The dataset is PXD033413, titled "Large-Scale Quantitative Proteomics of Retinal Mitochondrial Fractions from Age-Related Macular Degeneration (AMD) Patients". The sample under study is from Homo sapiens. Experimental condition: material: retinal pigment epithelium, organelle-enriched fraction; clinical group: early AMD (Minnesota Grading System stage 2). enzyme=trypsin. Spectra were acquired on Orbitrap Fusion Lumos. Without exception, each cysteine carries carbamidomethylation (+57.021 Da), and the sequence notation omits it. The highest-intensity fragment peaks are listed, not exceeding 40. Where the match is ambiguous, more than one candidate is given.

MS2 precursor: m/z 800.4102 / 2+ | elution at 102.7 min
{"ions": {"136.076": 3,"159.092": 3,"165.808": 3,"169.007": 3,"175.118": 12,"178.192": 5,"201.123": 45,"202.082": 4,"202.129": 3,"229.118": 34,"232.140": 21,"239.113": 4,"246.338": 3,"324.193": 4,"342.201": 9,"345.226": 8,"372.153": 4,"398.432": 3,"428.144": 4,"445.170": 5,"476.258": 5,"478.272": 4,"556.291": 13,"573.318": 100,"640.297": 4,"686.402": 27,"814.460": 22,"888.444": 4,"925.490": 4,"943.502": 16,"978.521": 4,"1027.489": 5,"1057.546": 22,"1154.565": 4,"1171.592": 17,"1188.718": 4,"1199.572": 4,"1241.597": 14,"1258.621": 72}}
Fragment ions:
| m/z | ion |
|---|---|
| 175.118 | y1 |
| 201.123 | a2 |
| 202.082 | internal-SN |
| 202.129 | a2 isotope |
| 229.118 | b2 |
| 232.140 | y2 |
| 324.193 | b3-18 |
| 342.201 | b3 |
| 345.226 | y3 |
| 372.153 | internal-NEQ |
| 445.170 | internal-SNNE |
| 476.258 | y4 |
| 556.291 | y5-17 |
| 573.318 | y5 |
| 640.297 | b6-17 |
| 686.402 | y6 |
| 814.460 | y7 |
| 925.490 | y8-18 |
| 943.502 | y8 |
| 1057.546 | y9 |
| 1154.565 | y10-17 |
| 1171.592 | y10 |
| 1241.597 | y11-17 |
| 1258.621 | y11 |
Rank 1: DLISNNEQLPMLGR
Assignment confidence: 99%
PTMs: none
Precursor error: -1.7 ppm
Matched intensity: 89%
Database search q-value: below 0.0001
Protein match: HLA class II histocompatibility antigen gamma chain (CD74, P04233)
Organism: Homo sapiens
Measured neutral mass: 1598.806 Da
Order taken from the database: D1-L2